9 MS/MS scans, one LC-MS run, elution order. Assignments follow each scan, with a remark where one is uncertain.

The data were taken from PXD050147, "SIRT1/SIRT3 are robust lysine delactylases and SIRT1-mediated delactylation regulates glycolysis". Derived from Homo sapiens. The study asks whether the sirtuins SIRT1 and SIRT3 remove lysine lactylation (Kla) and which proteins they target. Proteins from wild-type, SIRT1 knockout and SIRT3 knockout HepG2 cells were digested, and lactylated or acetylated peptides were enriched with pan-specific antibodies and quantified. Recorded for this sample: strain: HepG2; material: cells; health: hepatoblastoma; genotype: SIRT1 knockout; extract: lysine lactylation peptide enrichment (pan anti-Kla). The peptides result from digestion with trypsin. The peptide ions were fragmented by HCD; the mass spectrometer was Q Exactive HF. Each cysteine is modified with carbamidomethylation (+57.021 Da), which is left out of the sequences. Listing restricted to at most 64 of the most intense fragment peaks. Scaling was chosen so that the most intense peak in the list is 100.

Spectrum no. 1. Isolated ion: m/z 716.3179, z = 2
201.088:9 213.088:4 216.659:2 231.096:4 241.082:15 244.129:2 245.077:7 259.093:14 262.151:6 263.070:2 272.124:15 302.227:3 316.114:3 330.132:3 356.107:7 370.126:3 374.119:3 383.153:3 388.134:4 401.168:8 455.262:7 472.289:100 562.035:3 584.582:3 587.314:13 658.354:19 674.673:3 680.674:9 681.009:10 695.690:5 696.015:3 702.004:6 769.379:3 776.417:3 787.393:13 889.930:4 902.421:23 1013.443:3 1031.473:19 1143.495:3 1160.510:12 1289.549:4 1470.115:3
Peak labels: 472.289 (y3) | 587.314 (y4) | 658.354 (y5) | 787.393 (y6) | 902.421 (y7) | 1031.473 (y8) | 1160.510 (y9) | 1289.549 (y10) | 272.124 (b3) | 401.168 (b4) | 455.262 (y3-NH3) | 769.379 (y6-H2O) | 1013.443 (y8-H2O) | 1143.495 (y9-NH3) | 383.153 (b4-H2O) | 244.129 (a3) | 201.088 (internal-AE) | 213.088 (internal-DP) | 231.096 (internal-EE-CO) | 241.082 (internal-EE-H2O) | 245.077 (internal-ED) | 259.093 (internal-EE) | 316.114 (internal-DEA) | 330.132 (internal-AEE) | 356.107 (internal-EED-H2O) | 370.126 (internal-EEE-H2O) | 374.119 (internal-EED) | 388.134 (internal-EEE)
Best match: AAEEEDEADPK(lac)R [fair]

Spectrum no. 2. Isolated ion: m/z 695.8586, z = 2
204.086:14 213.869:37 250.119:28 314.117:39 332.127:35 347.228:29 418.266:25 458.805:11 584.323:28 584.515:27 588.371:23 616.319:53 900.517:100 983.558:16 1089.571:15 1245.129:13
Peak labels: 347.228 (y2) | 418.266 (y3) | 588.371 (y5) | 900.517 (y8) | 616.319 (y11 2+) | 983.558 (y9-CH4SO) | 584.323 (y11-CH4SO 2+) | 314.117 (internal-PSM(ox)-H2O) | 332.127 (internal-PSM(ox))
Best match: SAPSM(ox)PSQGLAK(lac)K picked at isotope +1 [speculative]

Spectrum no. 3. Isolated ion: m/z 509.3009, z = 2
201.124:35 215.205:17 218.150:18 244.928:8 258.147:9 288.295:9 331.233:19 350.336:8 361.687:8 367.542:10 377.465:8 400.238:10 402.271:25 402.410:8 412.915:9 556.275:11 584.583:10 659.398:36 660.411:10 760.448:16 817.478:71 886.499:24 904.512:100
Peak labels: 218.150 (y2) | 331.233 (y3) | 402.271 (y4) | 659.398 (y6) | 760.448 (y7) | 817.478 (y8) | 904.512 (y9) | 201.124 (b2) | 258.147 (b3) | 400.238 (y8-H2O 2+) | 886.499 (y9-H2O)
Best match: ISGTGK(lac)ALAK [fair]

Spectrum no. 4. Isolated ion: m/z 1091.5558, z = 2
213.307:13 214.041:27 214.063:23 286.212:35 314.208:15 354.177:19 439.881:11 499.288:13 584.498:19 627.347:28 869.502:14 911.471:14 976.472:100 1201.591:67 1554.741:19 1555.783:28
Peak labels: 976.472 (y8) | 1201.591 (y11) | 1554.741 (y14) | 314.208 (b2) | 499.288 (b4) | 627.347 (b5) | 286.212 (a2) | 354.177 (internal-QQP)
Best match: K(lac)IGQQPQQPGAPPQQDYTK picked at isotope +1 [tentative]

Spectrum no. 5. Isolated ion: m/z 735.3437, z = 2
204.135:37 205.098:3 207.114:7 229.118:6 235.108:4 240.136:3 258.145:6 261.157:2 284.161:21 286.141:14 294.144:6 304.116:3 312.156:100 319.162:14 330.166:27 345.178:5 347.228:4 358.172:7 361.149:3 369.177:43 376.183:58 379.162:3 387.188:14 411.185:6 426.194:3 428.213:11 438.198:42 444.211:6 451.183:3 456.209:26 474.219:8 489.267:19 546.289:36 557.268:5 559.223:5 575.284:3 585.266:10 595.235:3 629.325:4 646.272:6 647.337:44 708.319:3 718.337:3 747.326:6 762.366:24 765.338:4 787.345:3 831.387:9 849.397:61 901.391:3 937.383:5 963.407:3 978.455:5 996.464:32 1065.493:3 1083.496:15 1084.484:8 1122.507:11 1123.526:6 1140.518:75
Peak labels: 204.135 (y2) | 319.162 (y3) | 376.183 (y4) | 489.267 (y5) | 546.289 (y6) | 647.337 (y7) | 762.366 (y8) | 849.397 (y9) | 996.464 (y10) | 1083.496 (y11) | 1140.518 (y12) | 330.166 (b2) | 387.188 (b3) | 474.219 (b4) | 708.319 (b6) | 358.172 (y4-H2O) | 629.325 (y7-H2O) | 831.387 (y9-H2O) | 978.455 (y10-H2O) | 1065.493 (y11-H2O) | 1122.507 (y12-H2O) | 312.156 (b2-H2O) | 369.177 (b3-H2O) | 456.209 (b4-H2O) | 963.407 (b9-H2O) | 207.114 (internal-SF-CO) | 235.108 (internal-SF) | 258.145 (internal-K(lac)G) | 286.141 (internal-LGD) | 304.116 (internal-SDT) | 345.178 (internal-K(lac)GS) | 379.162 (internal-GSFS) | 451.183 (internal-FSDT)
Best match: EK(lac)GSFSDTGLGDGK [fair]

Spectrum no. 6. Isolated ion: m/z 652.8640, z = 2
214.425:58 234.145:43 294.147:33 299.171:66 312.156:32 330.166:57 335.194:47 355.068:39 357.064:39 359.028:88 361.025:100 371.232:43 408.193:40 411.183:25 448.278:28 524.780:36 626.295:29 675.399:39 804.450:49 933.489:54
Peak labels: 234.145 (y2) | 335.194 (y3) | 448.278 (y4) | 675.399 (y6) | 804.450 (y7) | 933.489 (y8) | 371.232 (b3)
Best match: GIK(lac)EEVQLTSK picked at isotope +1 [good]
Formula: C56H98N14O21
Species: Homo sapiens

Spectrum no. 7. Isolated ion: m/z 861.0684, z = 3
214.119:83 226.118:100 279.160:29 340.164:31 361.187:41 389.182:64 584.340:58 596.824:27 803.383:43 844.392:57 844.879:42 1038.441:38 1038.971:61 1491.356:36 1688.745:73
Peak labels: 361.187 (y3) | 803.383 (y7) | 844.392 (y15 2+) | 214.119 (b2) | 340.164 (b4-H2O) | 389.182 (internal-PQY)
Best match: NVSGFPQYPTGQEK(lac)GDFTGHGER picked at isotope +1 [speculative]; alternatively NVSGFPQYPTGQ(deam)EK(lac)GDFTGHGER [speculative]
Deamidation and a 13C precursor both add about 1 Da.

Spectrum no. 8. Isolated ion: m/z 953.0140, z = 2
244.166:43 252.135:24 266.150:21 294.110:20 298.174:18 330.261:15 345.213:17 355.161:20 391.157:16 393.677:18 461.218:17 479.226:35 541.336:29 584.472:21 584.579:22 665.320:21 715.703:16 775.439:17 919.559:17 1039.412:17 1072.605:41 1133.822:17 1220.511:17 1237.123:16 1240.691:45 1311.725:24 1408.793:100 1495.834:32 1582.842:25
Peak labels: 244.166 (y2) | 345.213 (y3) | 541.336 (y5) | 775.439 (y7) | 1072.605 (y9) | 1240.691 (y11) | 1311.725 (y12) | 1408.793 (y13) | 1495.834 (y14) | 1582.842 (y15) | 252.135 (b3) | 665.320 (b8) | 479.226 (b6-H2O) | 266.150 (internal-PPA) | 298.174 (internal-PK(lac))
Best match: GPPASSPAPAPK(lac)FSPVTPK [good]
Formula: C88H137N21O26
Species: Homo sapiens

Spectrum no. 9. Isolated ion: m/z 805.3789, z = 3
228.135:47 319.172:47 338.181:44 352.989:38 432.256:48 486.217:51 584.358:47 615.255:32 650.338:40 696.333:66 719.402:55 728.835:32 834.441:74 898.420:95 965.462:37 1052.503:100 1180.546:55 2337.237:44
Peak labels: 319.172 (y3) | 432.256 (y4) | 719.402 (y6) | 834.441 (y7) | 965.462 (y8) | 1052.503 (y9) | 1180.546 (y10) | 228.135 (b2) | 486.217 (b4)
Best match: INEELESQYQQSMDSK(lac)LSGR [tentative]